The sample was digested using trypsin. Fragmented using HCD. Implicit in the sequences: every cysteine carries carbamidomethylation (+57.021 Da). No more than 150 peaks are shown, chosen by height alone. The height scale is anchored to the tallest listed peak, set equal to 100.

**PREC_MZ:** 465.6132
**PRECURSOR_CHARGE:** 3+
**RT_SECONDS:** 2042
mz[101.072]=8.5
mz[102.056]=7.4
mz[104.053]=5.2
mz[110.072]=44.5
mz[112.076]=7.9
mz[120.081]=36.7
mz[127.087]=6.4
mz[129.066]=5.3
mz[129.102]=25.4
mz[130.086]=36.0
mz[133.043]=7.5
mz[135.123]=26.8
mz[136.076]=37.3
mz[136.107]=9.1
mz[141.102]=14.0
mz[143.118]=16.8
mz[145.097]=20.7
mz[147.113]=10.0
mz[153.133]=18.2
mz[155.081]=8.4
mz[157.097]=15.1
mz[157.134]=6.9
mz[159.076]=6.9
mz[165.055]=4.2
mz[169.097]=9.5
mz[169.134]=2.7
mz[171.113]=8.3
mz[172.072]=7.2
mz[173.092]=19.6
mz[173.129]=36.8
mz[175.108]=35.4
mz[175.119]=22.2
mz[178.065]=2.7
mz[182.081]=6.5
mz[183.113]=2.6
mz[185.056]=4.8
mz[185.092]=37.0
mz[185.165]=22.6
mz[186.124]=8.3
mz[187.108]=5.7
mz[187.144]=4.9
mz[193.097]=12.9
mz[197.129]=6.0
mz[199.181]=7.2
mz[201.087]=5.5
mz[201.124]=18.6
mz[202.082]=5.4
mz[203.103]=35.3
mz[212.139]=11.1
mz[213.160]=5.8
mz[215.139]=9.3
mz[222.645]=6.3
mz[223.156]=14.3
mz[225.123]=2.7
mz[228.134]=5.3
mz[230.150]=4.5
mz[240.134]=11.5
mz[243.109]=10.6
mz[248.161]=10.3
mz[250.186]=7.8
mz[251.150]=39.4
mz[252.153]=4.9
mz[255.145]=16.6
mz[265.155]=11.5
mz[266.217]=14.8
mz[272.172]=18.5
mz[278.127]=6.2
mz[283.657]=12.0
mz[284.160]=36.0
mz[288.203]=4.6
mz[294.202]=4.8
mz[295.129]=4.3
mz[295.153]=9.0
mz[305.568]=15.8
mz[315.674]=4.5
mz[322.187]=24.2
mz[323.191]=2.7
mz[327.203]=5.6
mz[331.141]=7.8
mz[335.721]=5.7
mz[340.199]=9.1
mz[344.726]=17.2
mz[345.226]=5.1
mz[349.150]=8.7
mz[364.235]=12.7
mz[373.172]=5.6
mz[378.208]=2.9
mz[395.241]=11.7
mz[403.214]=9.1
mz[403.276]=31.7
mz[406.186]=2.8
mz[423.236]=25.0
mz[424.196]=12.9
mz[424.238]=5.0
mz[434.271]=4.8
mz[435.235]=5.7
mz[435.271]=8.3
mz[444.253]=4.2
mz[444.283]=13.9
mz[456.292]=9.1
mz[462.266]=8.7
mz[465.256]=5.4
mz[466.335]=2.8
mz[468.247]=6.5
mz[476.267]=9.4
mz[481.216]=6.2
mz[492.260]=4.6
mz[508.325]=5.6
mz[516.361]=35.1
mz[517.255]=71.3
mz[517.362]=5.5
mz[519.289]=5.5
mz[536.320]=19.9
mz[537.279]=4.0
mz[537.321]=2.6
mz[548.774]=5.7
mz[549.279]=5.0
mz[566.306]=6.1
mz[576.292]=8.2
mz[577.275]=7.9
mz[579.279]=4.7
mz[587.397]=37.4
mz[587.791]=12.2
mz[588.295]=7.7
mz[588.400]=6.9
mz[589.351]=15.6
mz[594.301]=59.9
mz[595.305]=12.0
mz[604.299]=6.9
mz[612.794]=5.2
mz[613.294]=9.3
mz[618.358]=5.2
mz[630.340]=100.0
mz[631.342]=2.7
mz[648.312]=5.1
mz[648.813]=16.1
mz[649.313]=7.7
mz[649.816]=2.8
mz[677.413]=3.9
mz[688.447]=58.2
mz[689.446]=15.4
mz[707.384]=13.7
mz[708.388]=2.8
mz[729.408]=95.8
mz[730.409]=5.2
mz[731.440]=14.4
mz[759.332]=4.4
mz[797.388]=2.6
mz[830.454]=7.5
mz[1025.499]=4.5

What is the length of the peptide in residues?
12 residues long.

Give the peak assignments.
y1	153.13
y2	266.22
y3	403.28
y4	516.36
y5	587.40
y5^2+	294.20
y6	688.45
y6^2+	344.73
b2	295.15
b3	424.20
b4	537.28
b5	594.30
b6	707.38
y1-H2O	135.12
y1-NH3	136.11
y6-H2O^2+	335.72
b2-NH3	278.13
b3-H2O	406.19
b5-H2O	576.29
b5-NH3	577.28
a1	133.04
a5	566.31
int ALH	322.19
int LHI	364.24
int TALH	423.24
int K(+6)ELG	434.27
int ALHI	435.27
immonium E	102.06
immonium H	110.07
int ALH isotope	323.19
y6^2+ isotope	345.23
int TALH isotope	424.24
y4 isotope	517.36
y5 isotope	588.40
b5 isotope	595.31
y6 isotope	689.45
b6 isotope	708.39

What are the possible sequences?
CK(+6)ELGITALHIK(+6) (99%)

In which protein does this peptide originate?
Small ribosomal subunit protein uS11 (Rps14, P62264), residues 85 to 96.